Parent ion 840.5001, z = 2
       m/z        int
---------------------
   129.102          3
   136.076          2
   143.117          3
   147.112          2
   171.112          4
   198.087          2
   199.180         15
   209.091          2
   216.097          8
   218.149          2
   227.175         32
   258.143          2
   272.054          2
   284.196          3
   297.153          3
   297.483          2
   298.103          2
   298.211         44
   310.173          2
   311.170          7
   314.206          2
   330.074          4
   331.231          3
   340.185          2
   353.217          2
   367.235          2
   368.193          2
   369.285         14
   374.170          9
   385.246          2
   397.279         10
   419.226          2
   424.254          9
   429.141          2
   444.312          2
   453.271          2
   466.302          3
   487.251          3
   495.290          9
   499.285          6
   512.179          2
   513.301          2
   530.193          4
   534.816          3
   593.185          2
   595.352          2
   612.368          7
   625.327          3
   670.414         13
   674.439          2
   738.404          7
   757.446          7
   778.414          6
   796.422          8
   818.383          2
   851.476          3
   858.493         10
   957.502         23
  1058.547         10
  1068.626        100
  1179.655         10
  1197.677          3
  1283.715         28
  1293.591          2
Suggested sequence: ILAVSQPITSPEILAK - 0.99
Elemental formula: C77H134N18O23
Backbone bonds with an ion: 11 of 15
From protein: Fermitin family homolog 2 (FERMT2, Q96AC1)
Position in protein: 220-235
Species: Homo sapiens
Order not fixed by the main ion series: S5-Q6, P7-I8, P11-E12
Fragment matches: 147.11 y1 | 218.15 y2 | 331.23 y3 | 444.31 y4 | 670.41 y6 | 757.45 y7 | 858.49 y8 | 1068.63 y10 | 534.82 y10^2 | 1283.72 y12 | 227.18 b2 | 298.21 b3 | 397.28 b4 | 612.37 b6 | 129.10 y1-H2O | 314.21 y3-NH3 | 1179.66 y11-NH3 | 466.30 b5-H2O | 199.18 a2 | 369.29 a4 | 143.12 int. AV-CO | 171.11 int. AV | 198.09 int. SQ-H2O | 216.10 int. SQ | 258.14 int. AVS | 284.20 int. LAV | 340.19 int. PEI | 453.27 int. PEIL

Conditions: The sample was sourced from Homo sapiens. Fragmentation by HCD.